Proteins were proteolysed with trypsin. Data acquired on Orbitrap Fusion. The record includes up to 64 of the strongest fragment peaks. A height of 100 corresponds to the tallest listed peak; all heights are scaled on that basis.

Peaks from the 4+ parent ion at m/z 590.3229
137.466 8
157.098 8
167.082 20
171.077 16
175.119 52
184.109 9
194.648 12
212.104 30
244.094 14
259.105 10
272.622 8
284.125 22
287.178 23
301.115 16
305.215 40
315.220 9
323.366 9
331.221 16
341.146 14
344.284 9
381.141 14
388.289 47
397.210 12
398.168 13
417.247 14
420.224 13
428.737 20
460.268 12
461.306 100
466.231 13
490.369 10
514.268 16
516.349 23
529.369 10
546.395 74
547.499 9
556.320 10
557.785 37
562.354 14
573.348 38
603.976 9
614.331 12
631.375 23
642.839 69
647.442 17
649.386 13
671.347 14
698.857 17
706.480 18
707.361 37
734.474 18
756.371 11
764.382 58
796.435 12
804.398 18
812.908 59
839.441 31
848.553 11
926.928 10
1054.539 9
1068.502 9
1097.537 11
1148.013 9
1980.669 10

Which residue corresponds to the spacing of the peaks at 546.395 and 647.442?
The gap comes to 101.047. The residue that fits is threonine (T), residue mass 101.048.

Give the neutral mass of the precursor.
2357.262 Da, which is the difference m/z − 1.00728 multiplied by 4.

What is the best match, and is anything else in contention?
LK[TMTpro]TSPNEGLSGNPADLERR (near certain)

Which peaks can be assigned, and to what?
* 175.119 = y1
* 184.109 = int(PN-CO)
* 212.104 = int(PN)
* 244.094 = int(NE)
* 259.105 = int(SGN)
* 284.125 = int(PAD)
* 287.178 = y4^2
* 301.115 = int(NEG)
* 305.215 = intact tag
* 315.220 = b3-H2O^2
* 331.221 = y2
* 341.146 = int(PNE)
* 397.210 = int(PADL)
* 398.168 = int(PNEG)
* 420.224 = y7-NH3^2
* 428.737 = y7^2
* 460.268 = y3
* 514.268 = y9^2
* 529.369 = b2-NH3
* 546.395 = b2
* 556.320 = y4-NH3
* 557.785 = y10^2
* 573.348 = y4
* 614.331 = y11^2
* 642.839 = y12^2
* 647.442 = b3
* 671.347 = y5-NH3
* 706.480 = a4
* 707.361 = y13^2
* 734.474 = b4
* 764.382 = y14^2
* 804.398 = y15-NH3^2
* 812.908 = y15^2
* 839.441 = y7-NH3
* 1097.537 = y10-NH3

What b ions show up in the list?
b2, b3 and b4.

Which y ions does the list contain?
y1, y2, y3, y4, y7, y9, y10, y11, y12, y13, y14 and y15.

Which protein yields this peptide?
Plasma membrane calcium-transporting ATPase 1 (Atp2b1, G5E829), residues 63 to 81.

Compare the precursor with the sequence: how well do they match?
Calculation gives m/z 590.3229, hence an error of +0.1 ppm.